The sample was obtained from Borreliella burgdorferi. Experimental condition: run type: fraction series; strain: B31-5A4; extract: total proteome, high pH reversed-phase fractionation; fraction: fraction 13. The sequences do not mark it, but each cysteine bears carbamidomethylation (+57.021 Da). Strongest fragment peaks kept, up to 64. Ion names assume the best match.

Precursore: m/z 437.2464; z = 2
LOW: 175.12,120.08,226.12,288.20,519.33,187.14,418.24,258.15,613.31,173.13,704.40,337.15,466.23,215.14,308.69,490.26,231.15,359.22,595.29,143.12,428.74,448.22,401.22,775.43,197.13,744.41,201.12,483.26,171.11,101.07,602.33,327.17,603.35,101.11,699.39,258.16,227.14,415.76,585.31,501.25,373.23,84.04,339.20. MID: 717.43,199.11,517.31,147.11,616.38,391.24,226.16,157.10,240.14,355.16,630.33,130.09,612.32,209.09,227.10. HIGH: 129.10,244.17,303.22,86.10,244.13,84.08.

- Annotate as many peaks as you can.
  84.08	immonium K-NH3
86.10	immonium L/I
101.11	immonium K
120.08	immonium F
129.10	y1-H2O
130.09	y1-NH3
147.11	y1
226.16	y2-H2O
227.14	y2-NH3
244.17	y2
359.22	y6++
373.23	y3-H2O
391.24	y3
428.74	precursor-NH3++
466.23	b4-NH3
483.26	b4
602.33	a5
612.32	b5-H2O
630.33	b5
717.43	y6

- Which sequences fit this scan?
    [Acetyl]-NNLVFPK (confidence 0.99)

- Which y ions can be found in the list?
  y1, y2, y3 and y6.

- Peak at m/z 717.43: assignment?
  Assignment for m/z 717.43: y6, i.e. the last 6 residues (NLVFPK), charge 1+.

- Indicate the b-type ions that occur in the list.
  b4 and b5.

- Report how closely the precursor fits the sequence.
  Calculated m/z 437.2451 implies an error of +3.0 ppm.